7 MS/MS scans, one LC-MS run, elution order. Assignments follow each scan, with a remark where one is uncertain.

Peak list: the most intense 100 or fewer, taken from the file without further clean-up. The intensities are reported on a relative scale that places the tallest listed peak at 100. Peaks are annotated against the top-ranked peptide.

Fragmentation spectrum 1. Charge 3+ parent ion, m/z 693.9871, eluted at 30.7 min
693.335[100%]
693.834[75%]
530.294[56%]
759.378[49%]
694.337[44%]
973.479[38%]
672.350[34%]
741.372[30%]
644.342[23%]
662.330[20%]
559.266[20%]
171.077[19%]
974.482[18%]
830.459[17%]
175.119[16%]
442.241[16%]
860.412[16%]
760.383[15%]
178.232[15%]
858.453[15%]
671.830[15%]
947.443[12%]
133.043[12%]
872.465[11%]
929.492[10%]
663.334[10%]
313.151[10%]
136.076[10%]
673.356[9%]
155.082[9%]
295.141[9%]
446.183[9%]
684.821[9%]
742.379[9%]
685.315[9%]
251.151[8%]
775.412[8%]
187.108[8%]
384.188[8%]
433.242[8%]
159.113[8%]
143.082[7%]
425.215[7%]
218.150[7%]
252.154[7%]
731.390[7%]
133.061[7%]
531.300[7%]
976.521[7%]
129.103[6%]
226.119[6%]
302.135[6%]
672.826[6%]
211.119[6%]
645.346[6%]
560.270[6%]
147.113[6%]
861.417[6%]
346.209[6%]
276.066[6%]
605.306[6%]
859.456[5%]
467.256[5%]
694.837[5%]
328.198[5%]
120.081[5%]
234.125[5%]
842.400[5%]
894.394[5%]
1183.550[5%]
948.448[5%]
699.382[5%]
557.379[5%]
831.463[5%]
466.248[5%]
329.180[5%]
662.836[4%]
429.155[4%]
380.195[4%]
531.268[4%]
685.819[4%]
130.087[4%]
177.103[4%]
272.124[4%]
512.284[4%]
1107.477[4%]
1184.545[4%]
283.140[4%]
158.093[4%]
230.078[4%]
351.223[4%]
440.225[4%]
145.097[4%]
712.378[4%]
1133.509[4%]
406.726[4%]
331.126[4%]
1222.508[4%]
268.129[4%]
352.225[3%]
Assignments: {"147.113": "y1", "218.150": "y2", "346.209": "y3", "433.242": "y4", "530.294": "y5", "644.342": "y6", "860.412": "y8", "947.443": "y9", "1107.477": "y10", "1222.508": "y11", "446.183": "b3", "559.266": "b4", "672.350": "b5", "759.378": "b6", "380.195": "b6^2+", "858.453": "b7", "973.479": "b8", "1133.509": "b9", "129.103": "y1-18", "130.087": "y1-17", "328.198": "y3-18", "329.180": "y3-17", "512.284": "y5-18", "842.400": "y8-18", "429.155": "b3-17", "741.372": "b6-18", "133.043": "a1", "531.268": "a4", "731.390": "a6", "830.459": "a7", "159.113": "SV-28 internal", "187.108": "SV internal", "230.078": "N[Deamidated]N internal", "276.066": "DC[Carbamidomethyl] internal", "295.141": "PSQ-18 internal", "302.135": "SVD internal", "313.151": "PSQ internal", "331.126": "TN[Deamidated]N internal", "384.188": "PSQA internal", "531.300": "y5 M+1", "560.270": "b4 M+1", "645.346": "y6 M+1", "673.356": "b5 M+1", "742.379": "b6-18 M+1", "760.383": "b6 M+1", "831.463": "a7 M+1", "859.456": "b7 M+1", "861.417": "y8 M+1", "948.448": "y9 M+1", "974.482": "b8 M+1"}
Putative peptide: C[Carbamidomethyl]REILSVDC[Carbamidomethyl]STN[Deamidated]NPSQAK
How sure: 0.85
Also possible: C[Carbamidomethyl]REILSVDC[Carbamidomethyl]STNN[Deamidated]PSQAK (confidence 0.05)
Same sequence; the site is what is uncertain.
Modifications: carbamidomethylation on C1, carbamidomethylation on C9 and deamidation on N12; Calculated mass: 2078.9361 Da; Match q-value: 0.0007; Precursor neutral mass: 2078.939 Da

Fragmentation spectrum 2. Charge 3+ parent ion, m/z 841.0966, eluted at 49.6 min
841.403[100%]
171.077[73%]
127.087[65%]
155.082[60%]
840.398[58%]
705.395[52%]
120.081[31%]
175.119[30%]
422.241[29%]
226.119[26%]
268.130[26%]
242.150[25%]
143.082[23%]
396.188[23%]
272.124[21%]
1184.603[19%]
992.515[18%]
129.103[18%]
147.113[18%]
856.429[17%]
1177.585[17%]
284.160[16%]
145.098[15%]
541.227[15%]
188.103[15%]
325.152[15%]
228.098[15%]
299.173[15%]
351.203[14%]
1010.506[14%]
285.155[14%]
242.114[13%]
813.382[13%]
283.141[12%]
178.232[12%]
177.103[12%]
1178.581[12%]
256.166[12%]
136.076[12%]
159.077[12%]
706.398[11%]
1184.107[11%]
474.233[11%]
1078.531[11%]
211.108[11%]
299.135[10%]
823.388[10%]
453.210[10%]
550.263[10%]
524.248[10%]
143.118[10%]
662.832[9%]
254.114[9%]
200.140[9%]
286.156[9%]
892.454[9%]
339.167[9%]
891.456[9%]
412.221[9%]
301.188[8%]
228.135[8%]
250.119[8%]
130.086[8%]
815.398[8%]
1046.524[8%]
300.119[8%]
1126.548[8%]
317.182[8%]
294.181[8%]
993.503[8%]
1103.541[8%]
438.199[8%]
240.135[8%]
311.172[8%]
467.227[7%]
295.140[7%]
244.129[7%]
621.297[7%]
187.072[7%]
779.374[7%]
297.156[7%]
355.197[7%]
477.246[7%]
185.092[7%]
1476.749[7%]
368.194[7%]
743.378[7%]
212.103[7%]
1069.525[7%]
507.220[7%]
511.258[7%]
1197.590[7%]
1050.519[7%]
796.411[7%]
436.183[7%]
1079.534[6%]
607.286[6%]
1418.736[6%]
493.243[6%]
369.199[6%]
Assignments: {"147.113": "y1", "294.181": "y2", "351.203": "y3", "422.241": "y4", "705.395": "y7", "891.456": "y9", "992.515": "y10", "1177.585": "y12", "1418.736": "y14", "1184.107": "y25^2+", "155.082": "b2", "268.130": "b3", "325.152": "b4", "550.263": "b6", "607.286": "b7", "779.374": "b9", "1046.524": "b12", "1103.541": "b13", "1050.519": "b23^2+", "129.103": "y1-18", "130.086": "y1-17", "250.119": "b3-18", "127.087": "a2", "240.135": "a3", "297.156": "a4", "242.150": "GIA internal", "283.141": "GPQ internal", "284.160": "LGP[Oxidation] internal", "299.173": "GP[Oxidation]K internal", "300.119": "GEP[Oxidation] internal", "355.197": "P[Oxidation]GIA internal", "396.188": "P[Oxidation]GPQ internal", "412.221": "P[Oxidation]GIAG internal", "453.210": "P[Oxidation]GPQG internal", "493.243": "PP[Oxidation]GPQ internal", "524.248": "P[Oxidation]GPQGA internal", "120.081": "imm F", "706.398": "y7 M+1", "892.454": "y9 M+1", "1178.581": "y12 M+1", "1184.603": "y25^2+ M+1"}
Putative peptide: GPP[Oxidation]GPQGATGPLGP[Oxidation]KGQTGEP[Oxidation]GIAGFK
How sure: 0.70
Precursor neutral mass: 2520.268 Da

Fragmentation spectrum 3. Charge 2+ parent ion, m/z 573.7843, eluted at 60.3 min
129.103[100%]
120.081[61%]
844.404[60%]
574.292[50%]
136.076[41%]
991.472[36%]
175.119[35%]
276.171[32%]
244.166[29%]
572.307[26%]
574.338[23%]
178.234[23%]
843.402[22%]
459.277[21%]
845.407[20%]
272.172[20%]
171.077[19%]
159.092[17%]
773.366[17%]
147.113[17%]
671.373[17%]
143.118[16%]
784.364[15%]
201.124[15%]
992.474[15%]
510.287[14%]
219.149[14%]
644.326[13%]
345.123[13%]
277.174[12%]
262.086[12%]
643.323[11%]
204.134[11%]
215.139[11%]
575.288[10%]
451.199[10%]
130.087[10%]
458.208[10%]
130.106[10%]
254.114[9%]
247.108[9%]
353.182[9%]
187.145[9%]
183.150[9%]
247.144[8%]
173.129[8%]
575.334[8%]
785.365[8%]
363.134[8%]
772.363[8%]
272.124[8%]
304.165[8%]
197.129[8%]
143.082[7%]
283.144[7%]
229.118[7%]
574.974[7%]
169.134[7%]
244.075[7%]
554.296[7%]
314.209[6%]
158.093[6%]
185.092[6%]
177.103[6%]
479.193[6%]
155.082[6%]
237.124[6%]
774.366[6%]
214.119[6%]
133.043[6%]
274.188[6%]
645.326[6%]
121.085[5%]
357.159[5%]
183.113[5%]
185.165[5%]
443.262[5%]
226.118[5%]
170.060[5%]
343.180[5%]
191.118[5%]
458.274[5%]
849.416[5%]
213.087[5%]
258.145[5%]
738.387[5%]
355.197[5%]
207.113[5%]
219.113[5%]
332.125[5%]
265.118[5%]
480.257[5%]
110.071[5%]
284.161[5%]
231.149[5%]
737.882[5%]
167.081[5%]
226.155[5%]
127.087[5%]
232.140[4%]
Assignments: {"175.119": "y1", "480.257": "y4", "643.323": "y5", "772.363": "y6", "843.402": "y7", "304.165": "b2", "158.093": "y1-17", "129.103": "a1", "276.171": "a2", "120.081": "imm F", "136.076": "imm Y", "121.085": "imm F M+1", "130.106": "a1 M+1", "277.174": "a2 M+1"}
Putative peptide: [Carbamidomethyl]-VFAEYASFR
How sure: 0.60
Precursor neutral mass: 1145.554 Da

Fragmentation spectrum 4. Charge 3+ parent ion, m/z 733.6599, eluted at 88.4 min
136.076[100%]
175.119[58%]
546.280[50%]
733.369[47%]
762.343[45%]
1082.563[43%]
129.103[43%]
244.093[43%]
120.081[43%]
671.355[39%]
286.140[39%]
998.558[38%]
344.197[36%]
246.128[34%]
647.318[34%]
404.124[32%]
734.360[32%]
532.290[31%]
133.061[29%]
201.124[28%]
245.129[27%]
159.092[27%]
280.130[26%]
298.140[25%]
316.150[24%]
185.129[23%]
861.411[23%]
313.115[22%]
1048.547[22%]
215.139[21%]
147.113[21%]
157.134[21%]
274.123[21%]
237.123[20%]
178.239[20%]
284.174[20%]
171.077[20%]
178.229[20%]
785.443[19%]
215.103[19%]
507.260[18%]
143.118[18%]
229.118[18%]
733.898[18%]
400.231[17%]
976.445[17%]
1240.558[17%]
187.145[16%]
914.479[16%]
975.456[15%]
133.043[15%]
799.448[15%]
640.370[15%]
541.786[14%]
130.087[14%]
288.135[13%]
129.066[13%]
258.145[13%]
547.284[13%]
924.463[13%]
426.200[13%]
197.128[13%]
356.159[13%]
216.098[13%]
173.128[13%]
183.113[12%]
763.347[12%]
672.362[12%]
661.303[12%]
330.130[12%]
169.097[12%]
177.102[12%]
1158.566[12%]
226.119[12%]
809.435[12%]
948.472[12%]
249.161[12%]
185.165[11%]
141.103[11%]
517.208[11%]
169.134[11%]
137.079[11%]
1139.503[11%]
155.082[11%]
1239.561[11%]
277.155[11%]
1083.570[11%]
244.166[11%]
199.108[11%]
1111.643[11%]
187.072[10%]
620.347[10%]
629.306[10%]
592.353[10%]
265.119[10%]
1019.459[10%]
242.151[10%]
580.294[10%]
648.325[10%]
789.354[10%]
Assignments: {"147.113": "y1", "284.174": "y2", "532.290": "y4", "647.318": "y5", "762.343": "y6", "861.411": "y7", "976.445": "y8", "1139.503": "y9", "1240.558": "y10", "244.093": "b2", "404.124": "b3", "517.208": "b4", "129.103": "y1-18", "130.087": "y1-17", "629.306": "y5-18", "216.098": "a2", "330.130": "VDD internal", "120.081": "imm F", "133.043": "imm C(cam)", "136.076": "imm Y", "137.079": "imm Y M+1", "648.325": "y5 M+1", "763.347": "y6 M+1"}
Putative peptide: DQC[Carbamidomethyl]IVDDITYN[Deamidated]VN[Deamidated]DTFHK
How sure: 0.70
Also possible: DQC[Carbamidomethyl]IVDDITYNVN[Deamidated]DTFHK at M+1 (confidence 0.20)
The 1 Da shift has two readings: isotope or deamidation.
Precursor neutral mass: 2197.958 Da

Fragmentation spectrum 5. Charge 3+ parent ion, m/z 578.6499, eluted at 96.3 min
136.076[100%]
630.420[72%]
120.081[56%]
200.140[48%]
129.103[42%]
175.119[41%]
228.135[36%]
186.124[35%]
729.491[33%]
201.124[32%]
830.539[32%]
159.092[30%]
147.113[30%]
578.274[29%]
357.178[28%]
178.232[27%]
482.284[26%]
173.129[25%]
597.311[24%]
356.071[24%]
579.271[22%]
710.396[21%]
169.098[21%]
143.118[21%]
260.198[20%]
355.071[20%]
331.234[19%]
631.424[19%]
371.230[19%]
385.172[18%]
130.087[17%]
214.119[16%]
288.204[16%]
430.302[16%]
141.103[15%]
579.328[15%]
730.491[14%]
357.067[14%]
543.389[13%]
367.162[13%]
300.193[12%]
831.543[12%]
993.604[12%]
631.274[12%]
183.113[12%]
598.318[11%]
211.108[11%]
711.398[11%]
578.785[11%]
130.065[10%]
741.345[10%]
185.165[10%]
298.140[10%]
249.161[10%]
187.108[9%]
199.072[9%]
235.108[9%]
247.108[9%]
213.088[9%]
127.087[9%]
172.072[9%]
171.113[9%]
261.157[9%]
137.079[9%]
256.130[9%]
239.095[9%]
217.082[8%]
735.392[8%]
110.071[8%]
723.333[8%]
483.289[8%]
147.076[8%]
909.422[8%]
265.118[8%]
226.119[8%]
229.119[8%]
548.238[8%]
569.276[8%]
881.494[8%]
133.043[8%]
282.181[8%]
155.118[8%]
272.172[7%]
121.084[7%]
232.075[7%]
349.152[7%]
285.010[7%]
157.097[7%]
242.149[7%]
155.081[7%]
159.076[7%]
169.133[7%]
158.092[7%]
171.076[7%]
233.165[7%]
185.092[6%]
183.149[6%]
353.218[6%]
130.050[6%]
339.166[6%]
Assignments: {"147.113": "y1", "260.198": "y2", "331.234": "y3", "430.302": "y4", "543.389": "y5", "630.420": "y6", "729.491": "y7", "830.539": "y8", "993.604": "y9", "228.135": "b2", "357.178": "b3", "741.345": "b7", "129.103": "y1-18", "130.087": "y1-17", "211.108": "b2-17", "339.166": "b3-18", "723.333": "b7-18", "200.140": "a2", "256.130": "PAS internal", "282.181": "VSL-18 internal", "298.140": "Q[Deamidated]PA internal", "300.193": "VSL internal", "371.230": "SLVA internal", "385.172": "Q[Deamidated]PAS internal", "548.238": "PASEY internal", "136.076": "imm Y", "137.079": "imm Y M+1", "631.424": "y6 M+1", "730.491": "y7 M+1", "831.543": "y8 M+1"}
Putative peptide: NLQ[Deamidated]PASEYTVSLVAIK
How sure: 0.70
Also possible: N[Deamidated]LQPASEYTVSLVAIK (confidence 0.25)
Same sequence; the site is what is uncertain.
Precursor neutral mass: 1732.928 Da

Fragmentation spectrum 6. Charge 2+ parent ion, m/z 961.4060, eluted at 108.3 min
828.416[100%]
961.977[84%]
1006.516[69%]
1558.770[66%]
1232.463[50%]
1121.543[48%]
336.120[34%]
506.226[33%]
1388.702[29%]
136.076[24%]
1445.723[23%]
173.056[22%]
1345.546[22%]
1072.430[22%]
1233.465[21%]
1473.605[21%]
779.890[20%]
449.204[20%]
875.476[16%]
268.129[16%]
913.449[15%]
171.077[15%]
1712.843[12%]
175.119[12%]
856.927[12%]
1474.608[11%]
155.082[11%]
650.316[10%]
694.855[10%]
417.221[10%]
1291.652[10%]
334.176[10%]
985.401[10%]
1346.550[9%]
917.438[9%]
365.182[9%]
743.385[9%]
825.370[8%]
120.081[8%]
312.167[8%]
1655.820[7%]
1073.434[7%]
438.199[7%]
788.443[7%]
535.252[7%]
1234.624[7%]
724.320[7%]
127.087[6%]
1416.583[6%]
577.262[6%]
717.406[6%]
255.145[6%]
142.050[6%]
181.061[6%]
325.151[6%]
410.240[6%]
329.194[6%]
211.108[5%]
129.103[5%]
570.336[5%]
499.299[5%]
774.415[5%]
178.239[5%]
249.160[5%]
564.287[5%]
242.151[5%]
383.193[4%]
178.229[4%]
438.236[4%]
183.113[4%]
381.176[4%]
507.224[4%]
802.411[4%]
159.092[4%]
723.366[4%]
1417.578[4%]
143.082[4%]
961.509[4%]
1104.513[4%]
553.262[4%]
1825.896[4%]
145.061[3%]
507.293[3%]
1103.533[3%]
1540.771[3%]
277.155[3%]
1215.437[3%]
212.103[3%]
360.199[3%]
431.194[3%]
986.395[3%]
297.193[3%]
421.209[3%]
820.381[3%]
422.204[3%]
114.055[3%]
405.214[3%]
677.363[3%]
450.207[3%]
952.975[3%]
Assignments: {"175.119": "y1", "360.199": "y3", "417.221": "y4", "564.287": "y5", "724.320": "y6", "825.370": "y7", "985.401": "y8", "1072.430": "y9", "1232.463": "y10", "1345.546": "y11", "1416.583": "y12", "1473.605": "y13", "173.056": "b1", "336.120": "b2", "449.204": "b3", "506.226": "b4", "577.262": "b5", "1215.437": "y10-17", "431.194": "b3-18", "145.061": "a1", "421.209": "a3", "242.151": "LGA internal", "334.176": "YLG internal", "405.214": "YLGA internal", "120.081": "imm F", "136.076": "imm Y", "450.207": "b3 M+1", "1073.434": "y9 M+1", "1233.465": "y10 M+1", "1346.550": "y11 M+1", "1417.578": "y12 M+1", "1474.608": "y13 M+1"}
Putative peptide: [Carbamyl]-EYLGAIC[Carbamidomethyl]SC[Carbamidomethyl]TC[Carbamidomethyl]FGGQR
How sure: 0.90
Modifications: carbamylation on the N-terminus, carbamidomethylation on C7, carbamidomethylation on C9 and carbamidomethylation on C11; Calculated mass: 1920.7917 Da; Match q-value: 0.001; Precursor neutral mass: 1920.797 Da

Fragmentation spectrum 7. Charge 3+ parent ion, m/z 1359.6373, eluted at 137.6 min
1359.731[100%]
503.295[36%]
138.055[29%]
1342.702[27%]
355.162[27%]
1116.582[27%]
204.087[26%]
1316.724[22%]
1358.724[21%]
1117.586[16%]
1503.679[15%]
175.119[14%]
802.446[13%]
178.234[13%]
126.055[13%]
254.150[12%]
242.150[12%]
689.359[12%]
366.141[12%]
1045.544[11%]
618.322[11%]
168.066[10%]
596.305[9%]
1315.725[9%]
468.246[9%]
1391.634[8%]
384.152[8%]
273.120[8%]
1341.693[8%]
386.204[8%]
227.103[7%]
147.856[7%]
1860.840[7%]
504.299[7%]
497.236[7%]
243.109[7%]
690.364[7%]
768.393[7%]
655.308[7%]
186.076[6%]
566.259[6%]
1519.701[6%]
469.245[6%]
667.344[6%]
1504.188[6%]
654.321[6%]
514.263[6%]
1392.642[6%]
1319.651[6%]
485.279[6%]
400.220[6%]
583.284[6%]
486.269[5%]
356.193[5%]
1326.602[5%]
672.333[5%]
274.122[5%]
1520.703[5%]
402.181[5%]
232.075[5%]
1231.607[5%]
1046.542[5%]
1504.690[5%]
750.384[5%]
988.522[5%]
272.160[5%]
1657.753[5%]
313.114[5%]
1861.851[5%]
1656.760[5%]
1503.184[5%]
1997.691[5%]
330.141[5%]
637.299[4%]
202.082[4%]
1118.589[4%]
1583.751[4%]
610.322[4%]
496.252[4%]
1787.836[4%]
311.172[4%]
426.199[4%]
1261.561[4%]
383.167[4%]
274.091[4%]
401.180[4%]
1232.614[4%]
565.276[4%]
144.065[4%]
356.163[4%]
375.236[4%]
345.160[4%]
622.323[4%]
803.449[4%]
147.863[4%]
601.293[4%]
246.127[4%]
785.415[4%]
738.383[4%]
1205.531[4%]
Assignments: {"175.119": "y1", "375.236": "y3", "503.295": "y4", "618.322": "y5", "689.359": "y6", "802.446": "y7", "988.522": "y8", "1045.544": "y9", "1116.582": "y10", "1231.607": "y11", "1391.634": "y12", "1519.701": "y13", "1656.760": "y14", "1860.840": "y16", "1205.531": "y21^2+", "1503.184": "y26^2+", "402.181": "b3", "486.269": "y4-17", "601.293": "y5-17", "672.333": "y6-17", "785.415": "y7-17", "246.127": "a2", "254.150": "SAI-18 internal", "272.160": "SAI internal", "273.120": "NSA internal", "330.141": "QNS internal", "355.162": "PEQ internal", "356.193": "LQN internal", "386.204": "NSAI internal", "401.180": "QNSA internal", "468.246": "PEQL internal", "596.305": "PEQLQ internal", "667.344": "PEQLQA internal", "356.163": "PEQ internal M+1", "504.299": "y4 M+1", "690.364": "y6 M+1", "803.449": "y7 M+1", "1046.542": "y9 M+1", "1117.586": "y10 M+1", "1118.589": "y10 M+2", "1232.614": "y11 M+1", "1392.642": "y12 M+1", "1503.679": "y26^2+ M+1", "1504.188": "y26^2+ M+2", "1504.690": "y26^2+ M+3", "1520.703": "y13 M+1", "1657.753": "y14 M+1", "1861.851": "y16 M+1"}
Putative peptide: C[Carbamidomethyl]LQNSAIIATPEQLQAAYEDGFHQC[Carbamidomethyl]DAGWLADQTVR
How sure: 0.90
Modifications: carbamidomethylation on C1 and carbamidomethylation on C25; Calculated mass: 4075.8793 Da; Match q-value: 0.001; Precursor neutral mass: 4075.890 Da

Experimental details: The sample analysed here came from Homo sapiens. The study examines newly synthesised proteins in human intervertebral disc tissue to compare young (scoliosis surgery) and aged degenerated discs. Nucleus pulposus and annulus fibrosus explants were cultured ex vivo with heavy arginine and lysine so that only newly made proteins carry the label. Recorded for this sample: material: nucleus pulposus; treatment: ex vivo explant culture with heavy arginine and lysine in hypoxia (1% oxygen); time: 7 days; medium: arginine- and lysine-free alpha-MEM with 10% dialysed FBS, Arg6 and Lys4. The sample was digested using trypsin. Spectra from Orbitrap Fusion Lumos, fragmentation method HCD.